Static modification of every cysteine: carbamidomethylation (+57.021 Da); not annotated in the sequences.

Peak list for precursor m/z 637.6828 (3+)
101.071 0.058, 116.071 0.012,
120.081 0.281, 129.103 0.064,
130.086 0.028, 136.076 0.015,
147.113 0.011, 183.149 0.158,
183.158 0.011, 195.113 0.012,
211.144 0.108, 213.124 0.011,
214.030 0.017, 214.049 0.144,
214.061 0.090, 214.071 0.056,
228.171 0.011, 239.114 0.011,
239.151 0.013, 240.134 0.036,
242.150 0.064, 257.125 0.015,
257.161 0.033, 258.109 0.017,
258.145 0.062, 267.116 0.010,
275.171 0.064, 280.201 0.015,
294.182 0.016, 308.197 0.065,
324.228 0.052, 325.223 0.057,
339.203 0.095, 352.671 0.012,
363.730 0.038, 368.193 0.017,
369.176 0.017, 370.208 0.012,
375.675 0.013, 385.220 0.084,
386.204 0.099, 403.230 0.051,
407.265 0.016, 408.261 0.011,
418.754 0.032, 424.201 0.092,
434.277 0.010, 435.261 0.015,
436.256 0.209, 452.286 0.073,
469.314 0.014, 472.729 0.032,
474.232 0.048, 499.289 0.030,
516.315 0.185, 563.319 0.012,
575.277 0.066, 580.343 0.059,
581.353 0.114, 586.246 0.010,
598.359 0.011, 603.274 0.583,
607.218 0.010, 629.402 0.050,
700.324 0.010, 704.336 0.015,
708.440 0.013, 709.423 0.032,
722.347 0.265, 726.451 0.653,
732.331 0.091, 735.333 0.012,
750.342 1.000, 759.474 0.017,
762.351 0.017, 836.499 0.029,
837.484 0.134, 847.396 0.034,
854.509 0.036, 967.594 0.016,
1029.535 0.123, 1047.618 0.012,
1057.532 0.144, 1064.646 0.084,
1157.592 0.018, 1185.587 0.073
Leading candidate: RSTEEFPPLQPILQQK, 99%
Modified residues: none
Bonds covered: 12 of 15
Source protein: Integrin alpha-4 (ITGA4, P13612)
Measured neutral mass: 1910.027 Da
Stretches of unproven order: R1-E4
Assigned peaks:
| m/z | ion |
|---|---|
| 750.342 | b6+ |
| 726.451 | y6+ |
| 603.274 | b5+ |
| 120.081 | F immonium |
| 722.347 | a6+ |
| 436.256 | internal PPLQ |
| 516.315 | y4+ |
| 183.149 | internal PL-CO |
| 1057.532 | b9+ |
| 837.484 | y7-NH3+ |
| 1029.535 | a9+ |
| 581.353 | y10++ |
| 211.144 | internal PL |
| 386.204 | y3-NH3+ |
| 339.203 | internal PLQ |
| 424.201 | b7++ |
| 732.331 | b6-H2O+ |
| 385.220 | y3-H2O+ |
| 1064.646 | y9+ |
| 1185.587 | b10+ |
| 452.286 | internal LQPI |
| 575.277 | a5+ |
| 308.197 | internal PPL |
| 275.171 | y2+ |
| 129.103 | y1-H2O+ |
| 242.150 | internal LQ |
| 258.145 | y2-NH3+ |
| 580.343 | internal PILQQ |
| 101.071 | Q immonium |
| 324.228 | internal PIL |
| 403.230 | y3+ |
| 629.402 | y5+ |
| 474.232 | b4+ |
| 363.730 | y6++ |
| 854.509 | y7+ |
| 847.396 | b7+ |
| 257.161 | y2-H2O+ |
| 472.729 | b8++ |
| 709.423 | y6-NH3+ |
| 499.289 | y4-NH3+ |
| 130.086 | y1-NH3+ |
| 1157.592 | a10+ |
| 967.594 | y8+ |
| 257.125 | internal QQ |
| 375.675 | b6++ |
| 195.113 | internal PP |
| 370.208 | internal LQQ |
| 1047.618 | y9-NH3+ |
| 147.113 | y1+ |
| 586.246 | b5-NH3+ |

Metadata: Enzymatic digestion was performed using trypsin. Which fragmentation method? HCD.